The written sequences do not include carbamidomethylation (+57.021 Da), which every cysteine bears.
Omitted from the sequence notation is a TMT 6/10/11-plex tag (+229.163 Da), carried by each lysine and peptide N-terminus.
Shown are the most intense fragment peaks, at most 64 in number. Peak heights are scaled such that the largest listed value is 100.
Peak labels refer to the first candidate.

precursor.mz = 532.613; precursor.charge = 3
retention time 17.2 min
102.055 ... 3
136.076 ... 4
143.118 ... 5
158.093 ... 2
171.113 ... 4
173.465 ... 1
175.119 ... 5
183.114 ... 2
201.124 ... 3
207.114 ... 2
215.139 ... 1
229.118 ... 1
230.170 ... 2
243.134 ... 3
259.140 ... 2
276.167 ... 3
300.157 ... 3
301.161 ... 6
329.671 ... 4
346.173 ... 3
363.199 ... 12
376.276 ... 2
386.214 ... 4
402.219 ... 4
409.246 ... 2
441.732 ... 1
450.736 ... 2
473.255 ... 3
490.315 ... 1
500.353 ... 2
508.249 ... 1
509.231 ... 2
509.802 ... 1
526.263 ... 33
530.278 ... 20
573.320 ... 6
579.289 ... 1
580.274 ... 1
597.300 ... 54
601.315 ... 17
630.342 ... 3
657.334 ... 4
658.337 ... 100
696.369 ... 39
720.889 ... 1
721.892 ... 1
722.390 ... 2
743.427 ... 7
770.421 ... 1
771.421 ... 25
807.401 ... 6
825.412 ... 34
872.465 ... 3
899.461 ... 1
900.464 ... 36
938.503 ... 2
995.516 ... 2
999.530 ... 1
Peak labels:
- 175.12: y1+ +R
- 276.17: y2+ +T
- 363.20: y3+ +S
- 526.26: y4+ +Y
- 597.30: y5+ +A
- 696.37: y6+ +V
- 825.41: y7+ +E
- 938.50: y8+ +L
- 995.52: y9+ +G
- 402.22: b2+ +GD
- 473.26: b3+ +A
- 530.28: b4+ +G
- 601.32: b5+ +A
- 658.34: b6+ +G
- 771.42: b7+ +L
- 900.46: b8+ +E
- 999.53: b9+ +V
- 158.09: y1-NH3+
- 259.14: y2-NH3+
- 346.17: y3-NH3+
- 508.25: y4-H2O+
- 509.23: y4-NH3+
- 579.29: y5-H2O+
- 580.27: y5-NH3+
- 807.40: y7-H2O+
- 573.32: a5+
- 630.34: a6+
- 743.43: a7+
- 872.47: a8+
- 143.12: int GL-CO
- 171.11: int GL
- 201.12: int EV-CO
- 215.14: int LE-CO
- 229.12: int EV
- 243.13: int LE
- 300.16: int GLE
- 102.06: E immonium
- 136.08: Y immonium
- 230.17: tag ion
Sequences that fit: {"GDAGAGLEVAYSTR": 0.99}
Modifications: only the fixed ones
Chemical formula: C65[13C]4H111N18[15N]O24
Theoretical neutral mass: 1594.8154 Da
Order taken from the database: G1-D2

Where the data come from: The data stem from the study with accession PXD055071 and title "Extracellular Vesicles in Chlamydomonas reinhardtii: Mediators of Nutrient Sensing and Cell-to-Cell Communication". The sample under study is from Chlamydomonas reinhardtii. Peptides were produced with trypsin as the protease. Fragmentation: HCD; instrument: Orbitrap Fusion.